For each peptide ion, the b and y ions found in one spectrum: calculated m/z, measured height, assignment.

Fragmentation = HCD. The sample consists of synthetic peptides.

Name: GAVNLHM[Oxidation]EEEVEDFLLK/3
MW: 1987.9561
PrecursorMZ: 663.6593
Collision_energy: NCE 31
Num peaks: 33
129.066 33 b2
147.113 43 y1
187.144 3 y3++
228.134 33 b3
260.197 57 y2
342.177 7 b4
373.281 25 y3
432.247 6 y7++
434.703 2 b8++
455.261 3 b5
499.224 8 b9++
520.349 45 y4
563.745 9 b10++
613.280 8 b11++
635.376 46 y5
699.329 1 y11++
735.314 1 b13++
739.356 5 b7
764.419 100 y6
767.858 51 y12++
824.400 15 y13++
863.487 57 y7
868.398 10 b8
881.422 39 y14++
930.956 26 y15++
992.530 35 y8
997.441 15 b9
1121.573 10 y9
1126.483 23 b10
1225.552 3 b11
1250.615 12 y10
1397.651 12 y11
1534.709 3 y12

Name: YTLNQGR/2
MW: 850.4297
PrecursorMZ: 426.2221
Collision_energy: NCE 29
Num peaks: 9
175.119 3 y1
232.140 6 y2
265.118 17 b2
294.167 3 y5++
344.690 1 y6++
360.199 12 y3
474.242 50 y4
587.326 100 y5
688.374 54 y6

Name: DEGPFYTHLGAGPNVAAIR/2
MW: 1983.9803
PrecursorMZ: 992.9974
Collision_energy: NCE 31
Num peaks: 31
175.119 13 y1
245.077 1 b2
288.203 3 y2
302.098 4 b3
359.240 5 y3
399.151 3 b4
430.277 7 y4
529.346 2 y5
546.219 4 b5
588.336 15 y12++
638.860 8 y13++
709.283 6 b6
720.391 9 y14++
740.441 11 y7
797.463 30 y8
810.330 5 b7
842.452 13 y16++
868.500 16 y9
870.963 31 y17++
925.521 100 y10
935.484 18 y18++
947.389 19 b8
1038.605 47 y11
1060.473 20 b9
1117.495 7 b10
1175.664 38 y12
1188.532 9 b11
1245.553 2 b12
1276.712 28 y13
1439.775 8 y14
1586.844 1 y15

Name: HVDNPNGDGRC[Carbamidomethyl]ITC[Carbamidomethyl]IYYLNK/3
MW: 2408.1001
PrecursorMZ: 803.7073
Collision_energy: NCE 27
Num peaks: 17
147.113 18 y1
237.135 73 b2
261.156 43 y2
374.240 21 y3
466.204 20 b4
780.887 39 y12++
798.836 24 b14++
849.349 26 b8
855.378 24 b15++
936.909 37 b16++
972.459 20 y16++
973.481 26 y7
1018.441 32 b17++
1029.480 16 y17++
1074.983 32 b18++
1086.994 100 y18++
1136.528 39 y19++

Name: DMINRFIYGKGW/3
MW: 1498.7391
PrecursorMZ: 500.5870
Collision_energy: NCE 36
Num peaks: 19
205.097 69 y1
247.075 84 b2
262.119 100 y2
305.653 9 y5++
315.655 14 b5++
360.159 7 b3
390.214 85 y3
447.235 88 y4
513.780 11 y8++
570.801 66 y9++
610.298 91 y5
627.343 77 y10++
630.303 84 b5
723.382 15 y6
777.371 47 b6
870.451 6 y7
890.455 9 b7
1026.552 6 y8
1140.595 7 y9

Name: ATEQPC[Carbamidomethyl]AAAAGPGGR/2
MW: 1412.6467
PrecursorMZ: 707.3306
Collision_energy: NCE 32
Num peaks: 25
173.092 6 b2
175.119 1 y1
232.140 1 y2
289.162 1 y3
302.135 4 b3
386.215 5 y4
430.193 4 b4
443.236 12 y5
444.211 1 y10++
492.738 22 y11++
514.273 11 y6
527.246 1 b5
556.767 1 y12++
585.310 14 y7
656.347 15 y8
687.277 1 b6
727.385 12 y9
758.314 1 b7
829.351 1 b8
887.415 10 y10
900.388 1 b9
971.425 1 b10
984.468 100 y11
1112.527 3 y12
1241.569 2 y13